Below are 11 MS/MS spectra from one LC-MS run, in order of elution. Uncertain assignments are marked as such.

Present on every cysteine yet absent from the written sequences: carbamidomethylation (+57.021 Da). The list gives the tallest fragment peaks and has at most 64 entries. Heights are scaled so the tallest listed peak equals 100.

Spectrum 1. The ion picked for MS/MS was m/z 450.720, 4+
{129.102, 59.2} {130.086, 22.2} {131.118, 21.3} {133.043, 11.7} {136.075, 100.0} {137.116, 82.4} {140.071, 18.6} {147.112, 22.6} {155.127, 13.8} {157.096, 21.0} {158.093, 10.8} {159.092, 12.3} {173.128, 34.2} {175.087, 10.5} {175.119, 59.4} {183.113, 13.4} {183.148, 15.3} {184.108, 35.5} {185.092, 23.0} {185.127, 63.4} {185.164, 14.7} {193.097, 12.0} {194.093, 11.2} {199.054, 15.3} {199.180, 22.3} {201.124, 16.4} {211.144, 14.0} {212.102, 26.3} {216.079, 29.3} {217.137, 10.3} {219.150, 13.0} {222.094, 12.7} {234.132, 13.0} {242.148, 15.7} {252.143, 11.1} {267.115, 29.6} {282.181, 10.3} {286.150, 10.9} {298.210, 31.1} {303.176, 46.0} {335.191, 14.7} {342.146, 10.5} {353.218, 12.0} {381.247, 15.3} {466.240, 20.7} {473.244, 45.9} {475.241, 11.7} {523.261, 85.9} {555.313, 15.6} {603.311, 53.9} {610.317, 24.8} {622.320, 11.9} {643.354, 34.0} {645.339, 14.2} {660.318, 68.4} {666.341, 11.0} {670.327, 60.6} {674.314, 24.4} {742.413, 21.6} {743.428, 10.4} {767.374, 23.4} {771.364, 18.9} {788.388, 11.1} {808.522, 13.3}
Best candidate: YYFEGIKQTFGYGAR, probable
PTMs: none
Monoisotopic mass: 1798.8679 Da
Bond coverage: 5 of 14
Organism: Homo sapiens
Neutral mass: 1798.851 Da
Assignments: 136.075 imm(Y), 158.093 y1-17, 175.119 y1, 286.150 y3-17, 303.176 y3, 466.240 y4, 523.261 y5, 670.327 y6

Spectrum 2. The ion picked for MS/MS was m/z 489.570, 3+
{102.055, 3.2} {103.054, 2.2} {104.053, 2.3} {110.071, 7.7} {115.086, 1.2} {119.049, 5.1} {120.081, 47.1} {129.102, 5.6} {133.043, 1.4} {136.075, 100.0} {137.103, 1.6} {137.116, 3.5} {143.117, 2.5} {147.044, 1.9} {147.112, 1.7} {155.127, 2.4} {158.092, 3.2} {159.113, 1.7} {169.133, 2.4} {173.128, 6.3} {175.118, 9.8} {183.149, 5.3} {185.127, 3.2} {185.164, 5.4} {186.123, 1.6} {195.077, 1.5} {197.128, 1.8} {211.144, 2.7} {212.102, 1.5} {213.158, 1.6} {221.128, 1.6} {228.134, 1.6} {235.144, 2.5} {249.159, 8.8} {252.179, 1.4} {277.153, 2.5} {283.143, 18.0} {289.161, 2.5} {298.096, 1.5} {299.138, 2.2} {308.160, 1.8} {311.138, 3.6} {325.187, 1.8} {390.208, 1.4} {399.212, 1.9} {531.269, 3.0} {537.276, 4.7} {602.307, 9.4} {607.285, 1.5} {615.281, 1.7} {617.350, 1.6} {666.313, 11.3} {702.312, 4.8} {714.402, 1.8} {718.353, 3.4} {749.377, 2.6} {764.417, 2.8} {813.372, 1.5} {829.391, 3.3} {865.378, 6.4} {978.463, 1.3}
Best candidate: YLN[+0.9840]PLYSSESHR, probable or YLNPLYSSESHR selected as M+1, unlikely
PTMs: deamidation on N3
Monoisotopic mass: 1465.6838 Da
Bond coverage: 7 of 11
Organism: Homo sapiens
Neutral mass: 1465.688 Da
Assignments under the best match: 102.055 imm(E), 110.071 imm(H), 136.075 imm(Y), 158.092 y1-17, 175.118 y1, 183.149 PL-28 internal, 211.144 PL internal, 249.159 a2, 277.153 b2, 299.138 y5-18^2, 399.212 y3, 602.307 b5, 615.281 y5, 702.312 y6, 865.378 y7, 978.463 y8

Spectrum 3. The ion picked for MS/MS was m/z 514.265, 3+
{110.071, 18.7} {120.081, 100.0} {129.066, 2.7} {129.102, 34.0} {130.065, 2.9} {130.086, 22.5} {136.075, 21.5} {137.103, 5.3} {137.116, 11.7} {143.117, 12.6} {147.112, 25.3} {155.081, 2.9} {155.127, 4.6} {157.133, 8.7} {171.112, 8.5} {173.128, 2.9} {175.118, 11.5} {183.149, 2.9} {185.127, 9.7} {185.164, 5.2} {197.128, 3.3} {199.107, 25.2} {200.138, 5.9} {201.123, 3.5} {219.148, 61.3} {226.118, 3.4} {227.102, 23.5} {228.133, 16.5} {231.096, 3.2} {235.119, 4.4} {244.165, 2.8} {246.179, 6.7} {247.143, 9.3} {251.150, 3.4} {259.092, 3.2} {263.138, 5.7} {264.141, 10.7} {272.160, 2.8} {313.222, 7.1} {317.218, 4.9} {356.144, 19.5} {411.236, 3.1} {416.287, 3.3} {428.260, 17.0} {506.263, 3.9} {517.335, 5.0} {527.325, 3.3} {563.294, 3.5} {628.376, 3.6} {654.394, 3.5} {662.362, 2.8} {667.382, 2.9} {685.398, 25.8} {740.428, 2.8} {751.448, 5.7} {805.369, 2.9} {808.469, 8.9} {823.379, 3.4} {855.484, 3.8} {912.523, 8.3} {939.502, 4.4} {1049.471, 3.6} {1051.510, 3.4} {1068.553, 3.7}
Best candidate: FVPQ[+0.9840]EMGPHTVAVK, probable or FVPQEMGPHTVAVK selected as M+1, unlikely
PTMs: deamidation on Q4
Monoisotopic mass: 1539.7756 Da
Bond coverage: 11 of 13
Organism: Homo sapiens
Neutral mass: 1539.773 Da
Assignments under the best match: 110.071 imm(H), 120.081 imm(F), 129.102 y1-18, 130.086 y1-17, 143.117 VA-28 internal, 147.112 y1, 155.081 GP internal, 171.112 VA internal, 173.128 TV-28 internal, 197.128 VP internal, 199.107 PQ[+0.9840]-28 internal, 201.123 TV internal, 219.148 a2, 227.102 PQ[+0.9840] internal, 231.096 Q[+0.9840]E-28 internal, 235.119 PH internal, 246.179 y2, 247.143 b2, 259.092 Q[+0.9840]E internal, 272.160 TVA internal, 317.218 y3, 356.144 PQ[+0.9840]E internal, 416.287 y4, 517.335 y5, 654.394 y6, 751.448 y7, 808.469 y8, 939.502 y9, 1068.553 y10

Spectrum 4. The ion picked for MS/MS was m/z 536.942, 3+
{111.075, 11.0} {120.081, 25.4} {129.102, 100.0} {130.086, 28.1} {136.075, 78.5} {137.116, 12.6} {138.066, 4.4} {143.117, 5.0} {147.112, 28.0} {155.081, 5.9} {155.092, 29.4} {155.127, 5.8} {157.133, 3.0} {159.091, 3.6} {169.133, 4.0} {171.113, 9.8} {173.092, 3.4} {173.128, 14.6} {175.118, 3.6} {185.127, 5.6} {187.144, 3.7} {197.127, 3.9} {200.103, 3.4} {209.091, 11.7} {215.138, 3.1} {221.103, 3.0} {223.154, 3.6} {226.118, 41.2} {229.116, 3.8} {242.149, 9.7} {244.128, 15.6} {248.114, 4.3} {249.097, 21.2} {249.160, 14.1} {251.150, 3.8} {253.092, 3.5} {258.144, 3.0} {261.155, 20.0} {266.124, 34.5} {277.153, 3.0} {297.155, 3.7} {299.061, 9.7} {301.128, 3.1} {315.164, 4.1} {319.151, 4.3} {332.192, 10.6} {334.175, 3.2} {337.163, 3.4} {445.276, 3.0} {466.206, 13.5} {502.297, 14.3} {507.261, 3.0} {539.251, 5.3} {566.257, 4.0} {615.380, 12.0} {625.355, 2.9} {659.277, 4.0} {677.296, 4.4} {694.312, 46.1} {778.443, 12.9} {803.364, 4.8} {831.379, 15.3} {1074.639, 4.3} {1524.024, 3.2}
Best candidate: HQAQ[+0.9840]IDHYLGLANK, confident
PTMs: deamidation on Q4
Monoisotopic mass: 1607.8056 Da
Bond coverage: 11 of 13
Organism: Homo sapiens
Neutral mass: 1607.804 Da
Assignments: 129.102 y1-18, 130.086 y1-17, 136.075 imm(Y), 143.117 LG-28 internal, 147.112 y1, 157.133 LA-28 internal, 171.113 LG internal, 185.127 LA internal, 200.103 QA internal, 229.116 ID internal, 242.149 GLA internal, 244.128 y2-17, 248.114 b2-18, 249.097 b2-17, 249.160 YL-28 internal, 253.092 DH internal, 261.155 y2, 266.124 b2, 277.153 YL internal, 301.128 HY internal, 315.164 y3-17, 319.151 b3-18, 332.192 y3, 334.175 YLG internal, 337.163 b3, 445.276 y4, 466.206 b4, 502.297 y5, 615.380 y6, 694.312 b6, 778.443 y7, 831.379 b7

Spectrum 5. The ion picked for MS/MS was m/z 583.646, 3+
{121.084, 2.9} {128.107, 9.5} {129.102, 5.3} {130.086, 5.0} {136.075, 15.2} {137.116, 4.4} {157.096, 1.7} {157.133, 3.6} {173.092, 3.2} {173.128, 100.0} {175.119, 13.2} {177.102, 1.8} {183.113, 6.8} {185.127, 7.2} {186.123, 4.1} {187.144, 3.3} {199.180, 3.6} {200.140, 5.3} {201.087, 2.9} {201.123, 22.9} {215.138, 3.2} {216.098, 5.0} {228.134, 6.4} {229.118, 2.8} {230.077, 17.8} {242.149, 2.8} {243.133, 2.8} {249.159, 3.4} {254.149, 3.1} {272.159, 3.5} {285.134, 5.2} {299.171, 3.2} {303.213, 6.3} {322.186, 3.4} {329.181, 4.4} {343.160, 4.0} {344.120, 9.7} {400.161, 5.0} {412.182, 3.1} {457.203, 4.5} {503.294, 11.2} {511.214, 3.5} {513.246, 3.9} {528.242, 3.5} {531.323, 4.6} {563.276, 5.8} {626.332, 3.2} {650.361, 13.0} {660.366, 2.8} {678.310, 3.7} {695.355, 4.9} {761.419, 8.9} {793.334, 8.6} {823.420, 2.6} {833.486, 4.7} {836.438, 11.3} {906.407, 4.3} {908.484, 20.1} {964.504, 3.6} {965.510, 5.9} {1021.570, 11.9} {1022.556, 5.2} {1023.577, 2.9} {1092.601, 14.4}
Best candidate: SINDNIAIFTEVQ[+0.9840]KR, confident
PTMs: deamidation on Q13
Monoisotopic mass: 1747.9105 Da
Bond coverage: 9 of 14
Organism: Homo sapiens
Neutral mass: 1747.916 Da
Assignments: 157.133 IA-28 internal, 173.128 a2, 175.119 y1, 183.113 b2-18, 185.127 IA internal, 200.140 IN-28 internal, 201.123 b2, 228.134 IN internal, 229.118 EV internal, 230.077 ND internal, 299.171 NIA internal, 303.213 y2, 343.160 IND internal, 344.120 NDN internal, 412.182 b4-18, 457.203 INDN internal, 531.323 y4, 660.366 y5, 761.419 y6, 908.484 y7, 1021.570 y8, 1092.601 y9

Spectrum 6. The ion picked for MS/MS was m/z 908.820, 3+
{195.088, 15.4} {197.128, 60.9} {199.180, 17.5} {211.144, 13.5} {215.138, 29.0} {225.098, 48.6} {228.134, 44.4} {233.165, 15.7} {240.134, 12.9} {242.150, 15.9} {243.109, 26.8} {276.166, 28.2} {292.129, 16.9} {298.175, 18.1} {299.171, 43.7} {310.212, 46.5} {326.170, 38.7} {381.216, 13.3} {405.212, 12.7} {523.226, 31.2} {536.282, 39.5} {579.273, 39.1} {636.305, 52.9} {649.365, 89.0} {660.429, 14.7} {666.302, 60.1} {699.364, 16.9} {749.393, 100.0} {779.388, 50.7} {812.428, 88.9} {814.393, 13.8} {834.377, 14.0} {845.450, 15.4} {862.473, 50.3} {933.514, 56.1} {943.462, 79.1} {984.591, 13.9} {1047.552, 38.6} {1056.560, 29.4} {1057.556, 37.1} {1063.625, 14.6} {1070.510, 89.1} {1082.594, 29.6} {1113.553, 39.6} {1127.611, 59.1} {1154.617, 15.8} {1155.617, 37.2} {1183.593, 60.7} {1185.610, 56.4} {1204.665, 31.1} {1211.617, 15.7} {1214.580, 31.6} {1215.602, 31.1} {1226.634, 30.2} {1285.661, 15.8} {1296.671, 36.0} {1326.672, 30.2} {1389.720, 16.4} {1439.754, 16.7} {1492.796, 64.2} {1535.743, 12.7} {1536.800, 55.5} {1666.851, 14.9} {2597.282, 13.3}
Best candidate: ANHAELILANPSPVLIYQISSSETR selected as M+1, probable
PTMs: none
Monoisotopic mass: 2722.4290 Da
Bond coverage: 15 of 24
Organism: Homo sapiens
Neutral mass: 2723.438 Da (M+1 peak)
Assignments: 276.166 y2, 299.171 LAN internal, 310.212 PVL internal, 381.216 PSPV internal, 405.212 y3, 523.226 b5, 579.273 y5, 636.305 b6, 666.302 y6, 749.393 b7, 779.388 y7, 845.450 b8-17, 862.473 b8, 933.514 b9, 1047.552 b10, 1070.510 y9, 1183.593 y10, 1296.671 y11, 1492.796 y13

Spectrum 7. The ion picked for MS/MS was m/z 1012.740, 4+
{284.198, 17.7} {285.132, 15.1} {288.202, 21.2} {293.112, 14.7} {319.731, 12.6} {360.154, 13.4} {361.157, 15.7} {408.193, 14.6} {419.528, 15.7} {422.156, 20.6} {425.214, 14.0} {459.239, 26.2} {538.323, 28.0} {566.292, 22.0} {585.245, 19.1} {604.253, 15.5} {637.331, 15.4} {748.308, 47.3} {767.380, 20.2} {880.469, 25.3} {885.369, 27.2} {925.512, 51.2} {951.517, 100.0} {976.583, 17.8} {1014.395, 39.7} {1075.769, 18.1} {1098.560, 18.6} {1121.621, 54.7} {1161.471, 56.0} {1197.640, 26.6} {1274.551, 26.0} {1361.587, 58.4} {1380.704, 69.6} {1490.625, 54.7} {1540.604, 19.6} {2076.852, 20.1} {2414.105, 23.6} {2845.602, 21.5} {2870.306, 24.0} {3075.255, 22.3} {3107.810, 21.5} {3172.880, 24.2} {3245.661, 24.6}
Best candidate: [+42.0106]-ISSEAHREVMKAVKVGMKEYELESLFEHYCYSR, probable
PTMs: acetylation on the N-terminus
Monoisotopic mass: 4046.9329 Da
Bond coverage: 9 of 32
Organism: Homo sapiens
Neutral mass: 4046.931 Da
Assignments: 360.154 EVM internal, 408.193 y3-17, 422.156 EYE internal, 425.214 y3, 585.245 y4, 748.308 y5, 885.369 y6, 1014.395 y7, 1161.471 y8, 1274.551 y9, 1361.587 y10, 1490.625 y11

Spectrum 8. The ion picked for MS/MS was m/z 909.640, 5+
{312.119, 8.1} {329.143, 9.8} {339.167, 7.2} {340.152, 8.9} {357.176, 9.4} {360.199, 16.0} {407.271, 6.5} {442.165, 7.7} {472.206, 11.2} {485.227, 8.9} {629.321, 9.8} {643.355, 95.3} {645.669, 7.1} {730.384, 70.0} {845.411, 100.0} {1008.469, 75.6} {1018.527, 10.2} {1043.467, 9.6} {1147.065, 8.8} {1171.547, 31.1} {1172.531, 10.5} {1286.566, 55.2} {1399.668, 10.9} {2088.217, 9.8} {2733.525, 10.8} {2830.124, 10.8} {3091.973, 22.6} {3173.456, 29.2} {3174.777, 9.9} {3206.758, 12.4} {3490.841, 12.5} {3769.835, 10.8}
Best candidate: KHEAFESDLAAHQDRVEQIAAIAQELNELDYYDSPSVNAR selected as M+1, unlikely or KHEAFESDLAAHQDRVEQIAAIAQELN[+0.9840]ELDYYDSPSVNAR, unlikely or KHEAFESDLAAHQDRVEQIAAIAQ[+0.9840]ELNELDYYDSPSVNAR, unlikely or KHEAFESDLAAHQDRVEQ[+0.9840]IAAIAQELNELDYYDSPSVNAR, unlikely
Neutral mass: 4543.164 Da (M+1 peak)
Assignments under the best match: 329.143 AQE internal, 357.176 y7-17^2, 360.199 y3, 472.206 NELD internal, 643.355 y6, 730.384 y7, 845.411 y8, 1008.469 y9, 1171.547 y10, 1286.566 y11, 1399.668 y12

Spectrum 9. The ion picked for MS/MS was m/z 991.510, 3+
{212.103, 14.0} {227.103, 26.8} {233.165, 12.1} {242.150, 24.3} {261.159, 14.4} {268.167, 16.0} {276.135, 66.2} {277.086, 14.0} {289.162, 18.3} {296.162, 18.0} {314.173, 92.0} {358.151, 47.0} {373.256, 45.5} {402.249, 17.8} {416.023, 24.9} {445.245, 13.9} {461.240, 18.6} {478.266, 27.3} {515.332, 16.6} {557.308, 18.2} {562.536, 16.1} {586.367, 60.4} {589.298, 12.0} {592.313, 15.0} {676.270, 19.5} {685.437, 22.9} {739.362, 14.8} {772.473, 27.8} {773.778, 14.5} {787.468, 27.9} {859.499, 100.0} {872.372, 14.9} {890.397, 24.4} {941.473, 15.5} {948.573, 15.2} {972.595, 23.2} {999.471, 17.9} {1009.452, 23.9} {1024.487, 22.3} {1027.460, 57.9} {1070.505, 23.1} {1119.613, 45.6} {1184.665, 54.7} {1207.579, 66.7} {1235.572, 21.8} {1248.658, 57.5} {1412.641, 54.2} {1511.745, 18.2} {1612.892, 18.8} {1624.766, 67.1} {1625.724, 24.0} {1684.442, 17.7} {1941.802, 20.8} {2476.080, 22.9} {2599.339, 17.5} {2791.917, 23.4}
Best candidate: QSPEHN[+0.9840]LTHPELSVAVEMLSSVALINR, likely or QSPEHNLTHPELSVAVEMLSSVALINR selected as M+1, unlikely or Q[+0.9840]SPEHNLTHPELSVAVEMLSSVALINR, unlikely
Organism: Homo sapiens
Neutral mass: 2971.508 Da
Assignments under the best match: 289.162 y2, 402.249 y3, 515.332 y4, 586.367 y5, 676.270 b6-18, 685.437 y6, 772.473 y7, 859.499 y8, 890.397 b8-18, 972.595 y9, 1027.460 b9-18, 1624.766 b15-17

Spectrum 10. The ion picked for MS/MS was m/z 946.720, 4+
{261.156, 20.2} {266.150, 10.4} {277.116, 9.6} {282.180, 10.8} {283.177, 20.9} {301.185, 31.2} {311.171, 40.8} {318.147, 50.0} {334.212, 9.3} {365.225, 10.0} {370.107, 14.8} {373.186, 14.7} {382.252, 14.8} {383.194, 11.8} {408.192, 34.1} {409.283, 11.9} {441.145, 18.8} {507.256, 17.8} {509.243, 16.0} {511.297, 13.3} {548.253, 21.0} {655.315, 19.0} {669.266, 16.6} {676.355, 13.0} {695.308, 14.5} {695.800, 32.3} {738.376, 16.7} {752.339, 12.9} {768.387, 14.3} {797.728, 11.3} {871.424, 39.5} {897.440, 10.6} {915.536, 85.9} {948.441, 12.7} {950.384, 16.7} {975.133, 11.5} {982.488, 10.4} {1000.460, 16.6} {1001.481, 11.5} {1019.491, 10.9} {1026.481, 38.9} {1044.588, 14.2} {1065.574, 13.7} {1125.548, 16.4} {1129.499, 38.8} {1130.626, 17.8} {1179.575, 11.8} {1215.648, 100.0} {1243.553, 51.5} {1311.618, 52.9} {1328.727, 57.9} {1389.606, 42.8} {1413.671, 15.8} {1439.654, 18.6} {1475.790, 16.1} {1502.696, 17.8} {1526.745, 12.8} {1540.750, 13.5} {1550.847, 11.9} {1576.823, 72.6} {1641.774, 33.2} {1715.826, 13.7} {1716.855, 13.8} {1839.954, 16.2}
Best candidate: GASIPFQFRPENEEDILVVTTQGEVEEIEQHNK selected as M+1, probable
PTMs: none
Monoisotopic mass: 3781.8435 Da
Bond coverage: 9 of 32
Organism: Homo sapiens
Neutral mass: 3782.851 Da (M+1 peak)
Assignments: 261.156 y2, 311.171 b4-18, 509.243 y4-17, 655.315 y5, 768.387 y6, 897.440 y7, 1026.481 y8, 1125.548 y9, 1311.618 y11, 1439.654 y12, 1641.774 y14

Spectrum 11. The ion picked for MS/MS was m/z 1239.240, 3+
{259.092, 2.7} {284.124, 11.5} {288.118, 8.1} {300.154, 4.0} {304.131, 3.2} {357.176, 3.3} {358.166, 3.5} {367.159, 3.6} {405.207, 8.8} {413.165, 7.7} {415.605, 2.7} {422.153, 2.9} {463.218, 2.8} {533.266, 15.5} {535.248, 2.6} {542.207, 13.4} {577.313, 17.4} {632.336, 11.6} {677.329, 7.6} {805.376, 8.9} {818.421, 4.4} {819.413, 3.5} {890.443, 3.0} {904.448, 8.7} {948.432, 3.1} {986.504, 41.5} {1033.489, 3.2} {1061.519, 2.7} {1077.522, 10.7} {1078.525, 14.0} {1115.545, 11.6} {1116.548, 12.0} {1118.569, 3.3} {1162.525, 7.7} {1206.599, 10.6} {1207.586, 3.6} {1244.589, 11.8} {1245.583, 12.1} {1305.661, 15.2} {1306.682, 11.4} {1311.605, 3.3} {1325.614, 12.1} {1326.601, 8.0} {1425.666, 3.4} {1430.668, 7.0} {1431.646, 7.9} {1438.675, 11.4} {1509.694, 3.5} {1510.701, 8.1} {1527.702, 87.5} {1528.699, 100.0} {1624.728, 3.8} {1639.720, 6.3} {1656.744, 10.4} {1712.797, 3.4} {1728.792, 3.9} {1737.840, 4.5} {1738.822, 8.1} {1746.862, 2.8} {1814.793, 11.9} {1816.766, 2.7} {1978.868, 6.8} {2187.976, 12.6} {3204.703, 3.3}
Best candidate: NKDGYVQVEEYIADLYSAEPGEEEPAWVQTER selected as M+1, probable
PTMs: none
Monoisotopic mass: 3713.7009 Da
Bond coverage: 22 of 31
Organism: Homo sapiens
Neutral mass: 3714.698 Da (M+1 peak)
Assignments: 259.092 EE internal, 284.124 EPG internal, 288.118 SAE internal, 300.154 IAD internal, 357.176 QVE internal, 358.166 b3, 405.207 y3, 413.165 EPGE internal, 422.153 EEY internal, 463.218 YIAD internal, 533.266 y4, 542.207 PGEEE internal, 632.336 y5, 677.329 b6, 805.376 b7, 818.421 y6, 904.448 b8, 986.504 y8, 1033.489 b9, 1115.545 y9, 1116.548 y9 13C, 1162.525 b10, 1244.589 y10, 1245.583 y10 13C, 1325.614 b11, 1430.668 y12, 1438.675 b12, 1509.694 b13, 1510.701 y13-17, 1527.702 y13, 1528.699 y13 13C, 1624.728 b14, 1639.720 y14-17, 1656.744 y14, 1737.840 b15, 1814.793 y16, 2187.976 b19

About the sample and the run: The sample analysed here came from Homo sapiens. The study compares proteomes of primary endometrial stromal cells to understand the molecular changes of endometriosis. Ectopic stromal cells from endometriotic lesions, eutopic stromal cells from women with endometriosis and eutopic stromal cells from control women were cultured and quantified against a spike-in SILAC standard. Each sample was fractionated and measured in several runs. Conditions of this sample: material: ectopic endometriotic stromal cells; method: SILAC spike-in standard, Q Exactive LC-MS/MS. Proteolysis: trypsin. The data were collected using HCD fragmentation.